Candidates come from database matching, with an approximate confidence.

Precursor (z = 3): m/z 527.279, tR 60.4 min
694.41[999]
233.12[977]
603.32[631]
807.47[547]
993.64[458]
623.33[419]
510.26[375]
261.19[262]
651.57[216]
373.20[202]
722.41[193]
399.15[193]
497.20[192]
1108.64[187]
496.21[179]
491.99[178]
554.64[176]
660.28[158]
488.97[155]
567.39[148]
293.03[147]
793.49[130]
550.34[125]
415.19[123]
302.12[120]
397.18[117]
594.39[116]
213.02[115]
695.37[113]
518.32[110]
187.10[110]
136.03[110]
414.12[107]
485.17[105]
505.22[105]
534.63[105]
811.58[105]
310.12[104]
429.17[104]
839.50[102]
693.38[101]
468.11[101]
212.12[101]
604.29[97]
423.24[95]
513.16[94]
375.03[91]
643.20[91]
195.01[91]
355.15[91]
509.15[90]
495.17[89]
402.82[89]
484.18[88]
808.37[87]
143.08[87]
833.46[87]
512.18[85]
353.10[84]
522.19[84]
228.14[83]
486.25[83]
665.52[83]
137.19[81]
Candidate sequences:
- FINPDWIALHTSR(+10), probability 99%
PTMs: a heavy SILAC label on R13
Formula: C67[13C]6H108N16[15N]4O19
Matched intensity: 51%
Residues whose order the peaks leave open: F1-I2, T11-R13
Peak identities: 694.41 y6 | 233.12 a2 | 603.32 y10^2 | 807.47 y7 | 993.64 y8 | 623.33 y5 | 510.26 y4 | 261.19 b2 | 373.20 y3 | 497.20 y8^2 | 1108.64 y9 | 660.28 y11^2 | 695.37 y6 iso1 | 187.10 y3^2 | 808.37 y7 iso1

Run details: Sample organism: Homo sapiens. Experimental condition: strain: HEK293 Flp-In T-REx; material: whole cell lysate; medium: SILAC DMEM high glucose with 10% dialyzed FBS; time: 72 h after siRNA transfection; silac mix: TRABD siRNA versus non-targeting siRNA. The peptides result from digestion with trypsin. Instrument and fragmentation method: Orbitrap Ascend, HCD. Low-resolution MS/MS; allow 0.5 m/z on fragment masses.